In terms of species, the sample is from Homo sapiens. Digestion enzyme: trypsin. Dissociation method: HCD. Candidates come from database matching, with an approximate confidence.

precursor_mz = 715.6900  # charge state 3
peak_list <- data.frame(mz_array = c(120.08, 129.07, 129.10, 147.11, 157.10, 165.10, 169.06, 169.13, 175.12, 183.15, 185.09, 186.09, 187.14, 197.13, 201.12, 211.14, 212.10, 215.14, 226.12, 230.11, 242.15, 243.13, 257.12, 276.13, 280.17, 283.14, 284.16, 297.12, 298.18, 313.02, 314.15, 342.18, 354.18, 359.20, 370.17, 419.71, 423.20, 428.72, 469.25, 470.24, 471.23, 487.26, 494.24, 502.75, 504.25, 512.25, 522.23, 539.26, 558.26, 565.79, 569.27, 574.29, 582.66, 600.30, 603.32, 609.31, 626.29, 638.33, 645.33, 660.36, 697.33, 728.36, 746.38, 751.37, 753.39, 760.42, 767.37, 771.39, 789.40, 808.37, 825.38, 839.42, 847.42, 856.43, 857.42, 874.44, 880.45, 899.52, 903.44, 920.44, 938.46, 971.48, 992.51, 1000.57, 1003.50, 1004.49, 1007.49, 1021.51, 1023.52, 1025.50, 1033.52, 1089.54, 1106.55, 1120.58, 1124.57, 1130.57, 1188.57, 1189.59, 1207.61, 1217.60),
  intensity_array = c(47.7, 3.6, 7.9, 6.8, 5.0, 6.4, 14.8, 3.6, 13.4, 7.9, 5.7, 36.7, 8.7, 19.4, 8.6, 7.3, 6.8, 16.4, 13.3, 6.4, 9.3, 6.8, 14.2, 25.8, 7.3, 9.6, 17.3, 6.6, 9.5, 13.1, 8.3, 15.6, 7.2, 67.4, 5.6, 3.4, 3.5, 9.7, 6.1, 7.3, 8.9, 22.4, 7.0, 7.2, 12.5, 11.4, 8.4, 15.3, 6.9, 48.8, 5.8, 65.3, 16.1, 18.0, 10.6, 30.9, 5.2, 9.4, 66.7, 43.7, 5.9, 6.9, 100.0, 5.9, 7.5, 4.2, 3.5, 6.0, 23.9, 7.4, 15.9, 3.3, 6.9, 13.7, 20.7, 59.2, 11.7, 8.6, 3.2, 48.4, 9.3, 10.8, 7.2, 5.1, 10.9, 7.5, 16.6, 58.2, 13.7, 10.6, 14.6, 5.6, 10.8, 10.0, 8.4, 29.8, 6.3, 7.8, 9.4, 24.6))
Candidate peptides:
- GQAGPQSAQLSVFQTASQPSR [99%]
Precursor error: -6.0 ppm
Matched intensity: 59%
Protein match: Cyclin-J (CCNJ, Q5T5M9)
Protein positions: 250-270
Taxon: Homo sapiens
Neutral mass: 2144.048 Da
Residues whose order the peaks leave open: G1-Q2, P5-Q6, P19-S20
Fragment assignments:
120.08	immonium F
129.07	AG internal
157.10	PS-CO internal
169.06	b2-NH3
175.12	y1
185.09	PS internal
186.09	b2
201.12	LS internal
212.10	QT-H2O internal
226.12	PQ internal
230.11	QT internal
242.15	QL internal
257.12	b3
276.13	FQ internal
283.14	GPQ internal
297.12	b4-NH3
314.15	b4
342.18	y3-NH3
354.18	QAGP internal
359.20	y3
370.17	GPQS internal
428.72	y8-H2O^2+
470.24	y4-NH3
487.26	y4
502.75	y9-NH3^2+
512.25	PQSAQ internal
522.23	b6-NH3
539.26	b6
574.29	y5
626.29	b7
645.33	y6
697.33	b8
746.38	y7
825.38	b9
856.43	y8-H2O
857.42	y8-NH3
874.44	y8
938.46	b10
1003.50	y9-H2O
1004.49	y9-NH3
1007.49	b11-H2O
1021.51	y9
1025.50	b11
1106.55	b12-H2O
1120.58	y10
1124.57	b12
1189.59	y11-H2O
1207.61	y11